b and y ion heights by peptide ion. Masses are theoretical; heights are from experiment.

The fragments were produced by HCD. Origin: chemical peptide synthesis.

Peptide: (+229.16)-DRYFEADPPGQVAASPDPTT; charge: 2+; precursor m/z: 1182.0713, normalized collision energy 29
#1 [318.17]=15 [y3]
#2 [345.20]=3 [b1]
#3 [433.19]=2 [y4]
#4 [501.30]=1 [b2]
#5 [530.25]=11 [y5]
#6 [617.28]=5 [y6]
#7 [753.36]=4 [b11^2]
#8 [759.35]=1 [y8]
#9 [802.90]=3 [b12^2]
#10 [838.42]=5 [b13^2]
#11 [873.94]=5 [b14^2]
#12 [917.45]=5 [b15^2]
#13 [940.47]=3 [b5]
#14 [1011.51]=2 [b6]
#15 [1023.49]=25 [b17^2]
#16 [1122.54]=1 [b19^2]
#17 [1126.54]=100 [b7]
#18 [1140.55]=1 [y12]
#19 [1223.59]=2 [b8]
#20 [1237.61]=33 [y13]
#21 [1604.79]=2 [b12]
#22 [1746.86]=1 [b14]
#23 [1833.90]=1 [b15]

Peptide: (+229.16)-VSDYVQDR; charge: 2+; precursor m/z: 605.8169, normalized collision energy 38
#1 [175.12]=100 [y1]
#2 [290.15]=7 [y2]
#3 [329.24]=25 [b1]
#4 [416.27]=9 [b2]
#5 [418.20]=6 [y3]
#6 [517.27]=5 [y4]
#7 [531.30]=97 [b3]
#8 [680.34]=71 [y5]
#9 [694.36]=58 [b4]
#10 [793.43]=28 [b5]
#11 [795.36]=5 [y6]
#12 [882.40]=27 [y7]
#13 [921.49]=8 [b6]
#14 [1036.51]=25 [b7]

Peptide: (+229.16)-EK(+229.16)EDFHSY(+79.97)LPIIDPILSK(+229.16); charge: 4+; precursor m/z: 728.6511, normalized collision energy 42
#1 [376.28]=41 [y1]
#2 [393.77]=5 [y5^2]
#3 [415.56]=10 [b6^3]
#4 [444.57]=17 [b7^3]
#5 [463.31]=85 [y2]
#6 [480.77]=32 [b4^2]
#7 [525.58]=62 [b8^3]
#8 [554.31]=30 [b5^2]
#9 [563.28]=33 [b9^3]
#10 [576.39]=100 [y3]
#11 [595.63]=4 [b10^3]
#12 [622.84]=44 [b6^2]
#13 [651.35]=4 [y14^3]
#14 [666.35]=29 [b7^2]
#15 [689.48]=16 [y4]
#16 [786.53]=32 [y5]
#17 [787.87]=38 [b8^2]
#18 [844.41]=34 [b9^2]
#19 [892.94]=4 [b10^2]
#20 [901.56]=6 [y6]
#21 [949.48]=5 [b11^2]
#22 [960.54]=12 [b4]
#23 [1107.61]=5 [b5]

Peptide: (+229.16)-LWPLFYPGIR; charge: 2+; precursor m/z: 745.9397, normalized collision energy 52
#1 [175.12]=48 [y1]
#2 [288.20]=4 [y2]
#3 [343.25]=100 [b1]
#4 [345.22]=3 [y3]
#5 [442.28]=25 [y4]
#6 [529.33]=51 [b2]
#7 [605.34]=6 [y5]
#8 [626.39]=7 [b3]
#9 [739.47]=10 [b4]
#10 [752.41]=5 [y6]
#11 [865.49]=2 [y7]
#12 [886.54]=1 [b5]
#13 [962.55]=6 [y8]

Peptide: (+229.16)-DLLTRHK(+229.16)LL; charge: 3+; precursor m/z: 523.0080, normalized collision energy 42
#1 [132.10]=7 [y1]
#2 [245.19]=5 [y2]
#3 [345.20]=100 [b1]
#4 [370.26]=18 [y4^2]
#5 [414.76]=30 [b5^2]
#6 [448.31]=8 [y5^2]
#7 [458.28]=97 [b2]
#8 [483.29]=16 [b6^2]
#9 [498.83]=9 [y6^2]
#10 [555.37]=31 [y7^2]
#11 [571.37]=80 [b3]
#12 [602.44]=53 [y3]
#13 [611.91]=79 [y8^2]
#14 [672.41]=28 [b4]
#15 [739.50]=41 [y4]
#16 [828.51]=5 [b5]
#17 [965.57]=9 [b6]

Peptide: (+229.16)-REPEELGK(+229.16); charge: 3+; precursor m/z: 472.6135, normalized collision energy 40
#1 [193.64]=11 [b1^2]
#2 [258.16]=19 [b2^2]
#3 [306.69]=3 [b3^2]
#4 [371.21]=22 [b4^2]
#5 [376.28]=32 [y1]
#6 [386.27]=9 [b1]
#7 [433.30]=100 [y2]
#8 [435.73]=35 [b5^2]
#9 [451.26]=21 [y6^2]
#10 [492.27]=6 [b6^2]
#11 [515.31]=4 [b2]
#12 [520.78]=6 [b7^2]
#13 [546.38]=37 [y3]
#14 [675.42]=16 [y4]
#15 [741.41]=6 [b4]
#16 [804.47]=3 [y5]
#17 [870.45]=7 [b5]
#18 [901.52]=11 [y6]

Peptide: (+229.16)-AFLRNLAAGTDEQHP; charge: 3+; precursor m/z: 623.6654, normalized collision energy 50
#1 [116.07]=83 [y1]
#2 [253.13]=13 [y2]
#3 [301.21]=76 [b1]
#4 [359.23]=47 [b4^2]
#5 [416.26]=51 [b5^2]
#6 [448.28]=100 [b2]
#7 [472.80]=47 [b6^2]
#8 [508.32]=63 [b7^2]
#9 [543.83]=20 [b8^2]
#10 [561.36]=68 [b3]
#11 [572.35]=29 [b9^2]
#12 [622.87]=19 [b10^2]
#13 [680.38]=93 [b11^2]
#14 [717.46]=13 [b4]
#15 [944.59]=12 [b6]
#16 [1359.76]=24 [b11]

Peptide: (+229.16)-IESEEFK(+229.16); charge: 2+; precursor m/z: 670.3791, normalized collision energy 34
#1 [343.25]=83 [b1]
#2 [376.28]=57 [y1]
#3 [472.30]=72 [b2]
#4 [523.34]=58 [y2]
#5 [559.33]=22 [b3]
#6 [652.39]=44 [y3]
#7 [688.37]=40 [b4]
#8 [781.43]=22 [y4]
#9 [817.41]=80 [b5]
#10 [868.46]=81 [y5]
#11 [964.48]=32 [b6]
#12 [997.50]=100 [y6]